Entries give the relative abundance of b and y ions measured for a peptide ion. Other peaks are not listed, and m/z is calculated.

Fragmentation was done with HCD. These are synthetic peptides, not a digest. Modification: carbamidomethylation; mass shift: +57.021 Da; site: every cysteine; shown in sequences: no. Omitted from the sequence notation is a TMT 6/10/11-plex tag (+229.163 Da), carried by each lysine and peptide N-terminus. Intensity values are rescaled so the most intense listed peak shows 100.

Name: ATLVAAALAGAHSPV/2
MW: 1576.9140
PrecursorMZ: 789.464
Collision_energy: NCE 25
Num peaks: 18
215.139 2 y_2
301.207 1 b_1
302.171 2 y_3
439.230 4 y_4
515.339 1 b_3
567.289 2 y_6
614.407 2 b_4
638.326 1 y_7
638.882 28 b_12^2+
682.398 100 b_13^2+
685.445 1 b_5
730.925 2 b_14^2+
756.482 1 b_6
827.519 2 b_7
940.603 2 b_8
1011.640 3 b_9
1068.661 2 b_10
1139.699 5 b_11

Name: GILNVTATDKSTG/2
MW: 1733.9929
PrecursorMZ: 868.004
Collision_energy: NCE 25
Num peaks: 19
287.192 10 b_1
400.276 44 b_2
513.360 34 b_3
621.377 100 y_4
627.403 28 b_4
726.471 46 b_5
736.448 39 b_10^2+
779.964 39 b_11^2+
827.519 21 b_6
830.488 48 b_12^2+
837.452 21 y_6
898.556 13 b_7
908.489 14 y_7
999.604 9 b_8
1009.536 42 y_8
1108.605 17 y_9
1114.631 66 b_9
1222.648 21 y_10
1335.732 25 y_11

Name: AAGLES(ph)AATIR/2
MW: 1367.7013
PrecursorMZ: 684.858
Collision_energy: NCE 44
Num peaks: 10
175.119 100 y_1
288.203 17 y_2
301.207 56 b_1
372.244 29 b_2
389.251 10 y_3
429.266 50 b_3
460.288 7 y_4
531.325 11 y_5
542.350 44 b_4
671.393 17 b_5

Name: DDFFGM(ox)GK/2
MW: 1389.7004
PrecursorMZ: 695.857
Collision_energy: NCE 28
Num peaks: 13
345.197 34 b_1
376.276 16 y_1
433.297 33 y_2
460.224 100 b_2
607.292 33 b_3
637.354 15 y_4
754.361 25 b_4
784.422 9 y_5
811.382 17 b_5
931.491 16 y_6
958.418 5 b_6
1015.439 3 b_7
1046.518 8 y_7

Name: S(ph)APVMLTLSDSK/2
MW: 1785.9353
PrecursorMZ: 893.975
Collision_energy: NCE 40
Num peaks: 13
376.276 69 y_1
397.169 35 b_1
463.308 100 y_2
468.206 6 b_2
578.335 12 y_3
665.367 27 y_4
778.451 14 y_5
795.367 7 b_5
879.498 23 y_6
992.583 13 y_7
1123.623 13 y_8
1319.744 12 y_10
1390.781 3 y_11

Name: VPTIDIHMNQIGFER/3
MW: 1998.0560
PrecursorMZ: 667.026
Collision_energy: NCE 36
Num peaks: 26
175.119 20 y_1
304.162 2 y_2
329.239 54 b_1
426.291 1 b_2
451.230 2 y_3
503.300 18 b_7^2+
508.251 21 y_4
527.339 17 b_3
566.272 27 y_9^2+
568.820 3 b_8^2+
621.336 13 y_5
622.814 6 y_10^2+
625.842 7 b_9^2+
640.423 7 b_4
680.327 1 y_11^2+
689.871 6 b_10^2+
736.869 1 y_12^2+
749.394 11 y_6
755.450 100 b_5
774.924 1 b_12^2+
835.920 3 y_14^2+
863.437 42 y_7
868.534 36 b_6
912.979 1 b_14^2+
994.477 48 y_8
1131.536 9 y_9

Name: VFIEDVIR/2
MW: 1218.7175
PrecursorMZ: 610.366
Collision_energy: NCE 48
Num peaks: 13
175.119 100 y_1
288.203 13 y_2
329.239 56 b_1
387.271 69 y_3
476.307 57 b_2
502.298 14 y_4
589.391 26 b_3
631.341 5 y_5
718.434 15 b_4
744.425 4 y_6
833.461 65 b_5
891.493 9 y_7
932.529 2 b_6

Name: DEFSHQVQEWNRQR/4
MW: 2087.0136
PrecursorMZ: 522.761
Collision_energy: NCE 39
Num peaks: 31
175.119 24 y_1
230.143 2 y_3^2+
287.164 2 y_4^2+
303.178 10 y_2
345.197 27 b_1
380.204 29 y_5^2+
423.203 17 b_5^2+
444.725 7 y_6^2+
460.901 24 y_10^3+
474.240 73 b_2
487.232 36 b_6^2+
489.911 4 y_11^3+
508.755 28 y_7^2+
536.767 10 b_7^2+
538.934 2 y_12^3+
558.289 81 y_8^2+
573.322 1 y_4
581.948 1 y_13^3+
595.955 1 b_12^3+
600.796 5 b_8^2+
621.308 40 b_3
622.318 100 y_9^2+
665.317 4 b_9^2+
690.848 21 y_10^2+
708.340 55 b_4
734.364 9 y_11^2+
759.401 2 y_5
807.898 2 y_12^2+
845.399 7 b_5
872.419 5 y_13^2+
888.443 1 y_6

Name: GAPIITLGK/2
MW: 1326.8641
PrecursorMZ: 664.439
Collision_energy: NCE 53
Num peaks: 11
287.192 100 b_1
358.229 86 b_2
376.276 10 y_1
433.297 19 y_2
455.282 23 b_3
546.381 7 y_3
568.366 21 b_4
647.429 6 y_4
681.450 5 b_5
760.513 2 y_5
782.497 1 b_6

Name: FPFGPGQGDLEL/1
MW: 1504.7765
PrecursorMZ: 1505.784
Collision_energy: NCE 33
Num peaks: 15
377.239 100 b_1
474.291 16 b_2
621.360 50 b_3
674.336 3 y_6
678.381 48 b_4
828.410 41 y_8
832.456 15 b_6
885.431 39 y_9
960.514 26 b_7
1017.536 9 b_8
1032.500 6 y_10
1129.552 77 y_11
1132.562 55 b_9
1245.646 14 b_10
1374.689 20 b_11

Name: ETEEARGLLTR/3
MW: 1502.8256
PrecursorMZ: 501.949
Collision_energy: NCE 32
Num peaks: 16
175.119 16 y_1
276.167 2 y_2
359.213 3 b_1
389.251 5 y_3
393.751 100 y_7^2+
458.272 15 y_8^2+
460.260 4 b_2
473.246 7 b_6^2+
558.298 7 b_8^2+
559.356 16 y_5
573.317 7 y_10^2+
589.303 17 b_3
614.840 15 b_9^2+
665.364 19 b_10^2+
718.346 45 b_4
789.383 3 b_5